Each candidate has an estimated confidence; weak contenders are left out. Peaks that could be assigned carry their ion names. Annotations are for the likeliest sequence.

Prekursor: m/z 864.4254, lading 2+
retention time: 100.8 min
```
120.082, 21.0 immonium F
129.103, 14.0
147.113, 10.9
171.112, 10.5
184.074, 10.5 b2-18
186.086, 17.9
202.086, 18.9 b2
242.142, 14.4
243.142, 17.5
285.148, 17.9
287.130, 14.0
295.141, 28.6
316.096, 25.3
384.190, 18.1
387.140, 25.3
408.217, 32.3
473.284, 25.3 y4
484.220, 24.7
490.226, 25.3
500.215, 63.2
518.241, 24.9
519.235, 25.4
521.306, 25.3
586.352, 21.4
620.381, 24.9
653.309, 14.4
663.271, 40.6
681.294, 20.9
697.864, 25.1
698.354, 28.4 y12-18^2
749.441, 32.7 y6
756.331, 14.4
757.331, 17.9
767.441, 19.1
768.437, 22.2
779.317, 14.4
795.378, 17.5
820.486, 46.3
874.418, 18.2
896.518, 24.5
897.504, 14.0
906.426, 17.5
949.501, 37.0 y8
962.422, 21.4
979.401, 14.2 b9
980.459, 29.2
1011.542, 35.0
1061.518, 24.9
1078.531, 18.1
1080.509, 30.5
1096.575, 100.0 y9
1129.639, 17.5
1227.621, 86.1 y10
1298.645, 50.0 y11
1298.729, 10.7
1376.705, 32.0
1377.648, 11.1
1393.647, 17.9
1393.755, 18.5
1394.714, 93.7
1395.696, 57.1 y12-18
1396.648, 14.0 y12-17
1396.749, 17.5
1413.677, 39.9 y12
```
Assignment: SNIDAMFEAYIANLR [0.99]
Modifications: none
Formula: C76H118N20O24S
Calculated monoisotopic mass: 1726.8349 Da
Precursor error: +0.8 ppm
Matched intensity: 31%
Measured neutral mass: 1726.836 Da

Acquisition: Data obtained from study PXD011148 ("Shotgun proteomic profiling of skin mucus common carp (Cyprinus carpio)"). The specimen is from Cyprinus carpio. The study examines how common carp skin mucus proteins change after exposure to the ciliate parasite Ichthyophthirius multifiliis. Fish were exposed by cohabitation with naturally infected gourami, and their skin mucus was sampled at 1 and 9 days post-exposure, alongside non-exposed controls (3 fish per group). Mucus solubilized in urea/thiourea/CHAPS lysis buffer, sonicated; 1D SDS-PAGE, silver staining, in-gel trypsin digestion; nano-LC on a 25 cm PepMap C18 column, TripleTOF 5600+ with IDA library runs and SWATH quantification. Conditions of this sample: material: skin mucus; treatment: non-exposed control; group: non-exposed control. The enzyme used for digestion was trypsin. The instrument in this experiment was TripleTOF 5600.